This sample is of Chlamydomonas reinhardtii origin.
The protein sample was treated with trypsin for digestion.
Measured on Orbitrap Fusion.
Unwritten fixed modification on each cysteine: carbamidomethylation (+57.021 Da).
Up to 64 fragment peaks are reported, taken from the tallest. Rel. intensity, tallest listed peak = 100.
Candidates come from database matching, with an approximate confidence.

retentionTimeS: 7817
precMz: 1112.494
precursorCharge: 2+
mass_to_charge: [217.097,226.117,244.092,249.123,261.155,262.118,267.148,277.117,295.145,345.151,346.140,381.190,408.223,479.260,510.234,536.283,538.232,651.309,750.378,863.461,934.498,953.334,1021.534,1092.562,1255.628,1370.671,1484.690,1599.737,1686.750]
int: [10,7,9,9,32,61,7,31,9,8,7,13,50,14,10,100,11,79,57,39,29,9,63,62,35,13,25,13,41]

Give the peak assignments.
261.155 [y2]; 408.223 [y3]; 479.260 [y4]; 536.283 [y5]; 651.309 [y6]; 750.378 [y7]; 863.461 [y8]; 934.498 [y9]; 1021.534 [y10]; 1092.562 [y11]; 1255.628 [y12]; 1370.671 [y13]; 1484.690 [y14]; 1599.737 [y15]; 1686.750 [y16]; 262.118 [b3]; 538.232 [b5]; 510.234 [a5]; 244.092 [DGA internal]; 249.123 [FE-CO internal]; 267.148 [FF-CO internal]; 277.117 [FE internal]; 295.145 [FF internal]

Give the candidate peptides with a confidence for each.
{"GGFFESDNDYASALVDGAFNK": "almost certain"}

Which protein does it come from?
Chalcone-flavonone isomerase family protein (CHLRE_12g517100v5, A0A2K3D3T8), residues 107 to 127.

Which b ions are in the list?
b3 and b5.